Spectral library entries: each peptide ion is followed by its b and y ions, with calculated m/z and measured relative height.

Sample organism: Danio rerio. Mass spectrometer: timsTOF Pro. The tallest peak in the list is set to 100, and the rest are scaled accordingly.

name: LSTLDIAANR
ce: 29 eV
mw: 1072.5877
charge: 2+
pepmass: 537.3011
mzs: [201.123,289.162,302.171,360.199,415.255,431.236,530.282,544.320,643.366,659.347,714.403,772.431,873.479,960.511]
intensities: [34,13,21,38,39,70,25,23,30,100,8,25,7,21]
ann: ["b2","y2","b3","y3","b4","y4","b5","y5","b6","y6","b7","y7","y8","y9"]

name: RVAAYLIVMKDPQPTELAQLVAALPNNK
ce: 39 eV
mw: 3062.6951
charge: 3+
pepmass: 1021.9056
mzs: [443.779,470.285,472.251,534.314,585.336,656.373,674.398,679.387,727.410,743.416,787.482,789.946,826.478,842.466,886.551,902.502,939.562,960.015,963.529,999.048,1024.063,1063.077,1067.621,1089.583,1119.619,1139.117,1204.672,1260.713,1296.733]
intensities: [42,49,51,39,29,20,34,8,23,100,45,43,28,36,32,8,30,22,20,22,18,43,20,13,21,33,26,8,41]
ann: ["b8++","y9++","y4","y10++","y5","y6","b6","b12++","y7","b13++","b7","y15++","y8","b15++","b8","y17++","y9","y18++","b17++","b18++","y19++","b19++","y10","y20++","b20++","y21++","b22++","b11","b24++"]

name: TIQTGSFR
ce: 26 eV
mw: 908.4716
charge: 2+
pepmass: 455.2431
mzs: [215.139,322.187,343.198,409.219,466.241,567.289,695.347,808.431]
intensities: [4,23,4,31,34,100,38,3]
ann: ["b2","y2","b3","y3","y4","y5","y6","y7"]

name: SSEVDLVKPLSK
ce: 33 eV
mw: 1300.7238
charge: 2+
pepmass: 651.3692
mzs: [234.145,304.114,347.229,403.182,444.282,518.209,572.377,631.293,671.445,730.362,784.529,858.457,899.556,955.509,998.624,1127.667,1155.626]
intensities: [9,26,24,20,100,25,49,9,32,12,17,9,45,8,21,7,12]
ann: ["y2","b3","y3","b4","y4","b5","y5","b6","y6","b7","y7","b8","y8","b9","y9","y10","b11"]